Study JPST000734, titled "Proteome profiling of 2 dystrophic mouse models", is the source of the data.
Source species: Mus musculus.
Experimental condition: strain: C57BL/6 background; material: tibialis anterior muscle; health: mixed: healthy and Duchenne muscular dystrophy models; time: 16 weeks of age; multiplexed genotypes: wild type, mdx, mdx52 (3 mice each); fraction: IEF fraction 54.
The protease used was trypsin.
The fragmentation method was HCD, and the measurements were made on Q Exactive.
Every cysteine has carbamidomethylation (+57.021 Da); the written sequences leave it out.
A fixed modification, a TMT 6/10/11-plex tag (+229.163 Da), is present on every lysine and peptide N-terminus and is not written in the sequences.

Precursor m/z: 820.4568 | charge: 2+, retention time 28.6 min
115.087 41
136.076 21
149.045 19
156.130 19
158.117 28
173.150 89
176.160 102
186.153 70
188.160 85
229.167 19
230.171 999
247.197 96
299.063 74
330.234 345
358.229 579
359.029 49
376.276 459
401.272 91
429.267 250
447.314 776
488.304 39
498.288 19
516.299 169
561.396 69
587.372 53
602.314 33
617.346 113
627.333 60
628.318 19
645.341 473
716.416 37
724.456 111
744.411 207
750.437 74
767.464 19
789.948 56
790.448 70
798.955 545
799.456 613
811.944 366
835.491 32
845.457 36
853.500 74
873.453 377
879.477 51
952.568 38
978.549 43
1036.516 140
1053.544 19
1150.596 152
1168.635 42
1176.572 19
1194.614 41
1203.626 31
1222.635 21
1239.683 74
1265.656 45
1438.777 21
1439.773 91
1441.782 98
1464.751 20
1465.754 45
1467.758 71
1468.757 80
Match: QASEVEYR[Deamidated]AK 90%
Modified residues: citrullination on R8
Elemental formula: C66[13C]8H120N16[15N]2O23
Intensity explained: 66%
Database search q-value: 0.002
Order not fixed by the main ion series: none
Fragment ions:
y1: 376.276
y2: 447.314
y4: 767.464
y6 2+: 498.288
b1: 358.229
b2: 429.267
b3: 516.299
b4: 645.341
b5: 744.411
b6: 873.453
b7: 1036.516
y3-NH3: 587.372
y4-NH3: 750.437
y5-NH3: 879.477
y6-NH3: 978.549
y8-NH3: 1194.614
y9-NH3: 1265.656
b4-H2O: 627.333
b4-NH3: 628.318
b8-NH3: 1176.572
a1: 330.234
a2: 401.272
a3: 488.304
a4: 617.346
a5: 716.416
a6: 845.457
parent-NH3 2+: 811.944
imm. Y: 136.076
tag ion: 230.171